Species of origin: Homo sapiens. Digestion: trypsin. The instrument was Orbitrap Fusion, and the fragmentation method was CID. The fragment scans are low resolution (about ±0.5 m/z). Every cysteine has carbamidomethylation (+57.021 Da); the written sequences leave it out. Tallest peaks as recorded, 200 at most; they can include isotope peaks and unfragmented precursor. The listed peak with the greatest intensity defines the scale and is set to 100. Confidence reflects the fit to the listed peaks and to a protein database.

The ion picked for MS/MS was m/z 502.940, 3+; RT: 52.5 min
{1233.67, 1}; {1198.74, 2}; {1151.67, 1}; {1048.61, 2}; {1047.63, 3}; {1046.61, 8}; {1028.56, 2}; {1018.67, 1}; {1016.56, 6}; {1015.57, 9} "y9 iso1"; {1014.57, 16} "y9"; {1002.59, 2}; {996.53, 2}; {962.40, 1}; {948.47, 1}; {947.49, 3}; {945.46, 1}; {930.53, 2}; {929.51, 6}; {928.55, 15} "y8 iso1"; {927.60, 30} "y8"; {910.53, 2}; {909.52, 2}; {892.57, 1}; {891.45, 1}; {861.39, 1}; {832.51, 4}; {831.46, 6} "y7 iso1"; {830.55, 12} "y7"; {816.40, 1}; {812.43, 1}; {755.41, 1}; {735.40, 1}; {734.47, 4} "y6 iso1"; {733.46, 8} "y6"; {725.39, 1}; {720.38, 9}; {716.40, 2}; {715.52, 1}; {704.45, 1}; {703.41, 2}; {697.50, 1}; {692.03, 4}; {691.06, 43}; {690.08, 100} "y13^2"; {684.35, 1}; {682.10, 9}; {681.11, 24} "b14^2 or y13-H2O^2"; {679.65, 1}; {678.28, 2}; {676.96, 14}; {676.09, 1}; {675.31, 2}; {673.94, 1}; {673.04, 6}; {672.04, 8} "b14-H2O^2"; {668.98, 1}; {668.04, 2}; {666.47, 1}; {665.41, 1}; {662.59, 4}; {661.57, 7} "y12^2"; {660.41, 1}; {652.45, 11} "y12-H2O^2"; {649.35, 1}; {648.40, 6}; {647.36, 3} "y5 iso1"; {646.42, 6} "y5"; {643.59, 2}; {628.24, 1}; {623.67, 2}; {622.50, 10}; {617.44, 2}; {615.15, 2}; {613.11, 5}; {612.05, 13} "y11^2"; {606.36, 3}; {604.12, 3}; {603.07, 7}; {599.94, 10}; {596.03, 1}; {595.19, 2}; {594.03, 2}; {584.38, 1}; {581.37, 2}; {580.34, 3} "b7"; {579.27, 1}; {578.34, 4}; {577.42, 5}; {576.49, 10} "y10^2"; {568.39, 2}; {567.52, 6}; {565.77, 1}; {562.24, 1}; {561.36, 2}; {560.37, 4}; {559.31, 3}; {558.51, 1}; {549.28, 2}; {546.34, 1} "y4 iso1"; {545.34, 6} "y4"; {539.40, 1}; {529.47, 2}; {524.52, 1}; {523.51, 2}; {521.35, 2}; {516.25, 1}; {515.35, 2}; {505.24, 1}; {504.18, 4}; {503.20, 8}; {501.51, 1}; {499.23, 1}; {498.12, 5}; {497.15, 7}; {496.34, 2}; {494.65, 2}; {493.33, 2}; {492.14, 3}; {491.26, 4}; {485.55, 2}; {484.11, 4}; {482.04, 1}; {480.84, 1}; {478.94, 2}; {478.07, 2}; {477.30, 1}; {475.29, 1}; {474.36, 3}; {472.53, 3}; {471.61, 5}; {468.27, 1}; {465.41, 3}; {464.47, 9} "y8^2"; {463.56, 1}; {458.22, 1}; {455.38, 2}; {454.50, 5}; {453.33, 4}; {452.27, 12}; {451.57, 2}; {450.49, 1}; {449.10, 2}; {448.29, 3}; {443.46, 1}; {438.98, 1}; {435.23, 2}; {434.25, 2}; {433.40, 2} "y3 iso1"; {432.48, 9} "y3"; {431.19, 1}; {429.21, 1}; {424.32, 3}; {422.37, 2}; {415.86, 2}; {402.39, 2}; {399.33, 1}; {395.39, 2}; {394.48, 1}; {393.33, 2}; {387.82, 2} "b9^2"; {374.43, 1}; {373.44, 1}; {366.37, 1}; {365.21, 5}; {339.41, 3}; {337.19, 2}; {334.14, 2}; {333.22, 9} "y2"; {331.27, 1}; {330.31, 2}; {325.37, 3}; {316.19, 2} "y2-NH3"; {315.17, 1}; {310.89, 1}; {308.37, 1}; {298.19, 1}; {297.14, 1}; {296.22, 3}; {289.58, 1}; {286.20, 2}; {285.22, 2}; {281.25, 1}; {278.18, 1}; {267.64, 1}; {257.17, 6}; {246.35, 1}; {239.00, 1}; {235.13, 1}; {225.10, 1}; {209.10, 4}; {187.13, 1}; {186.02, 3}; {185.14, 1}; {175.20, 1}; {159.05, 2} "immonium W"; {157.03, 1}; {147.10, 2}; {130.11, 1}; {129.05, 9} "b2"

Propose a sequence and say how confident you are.
GAGVAHSPPSTLVWK (almost certain)

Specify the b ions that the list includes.
b2, b7 and b9.

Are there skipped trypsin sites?
None.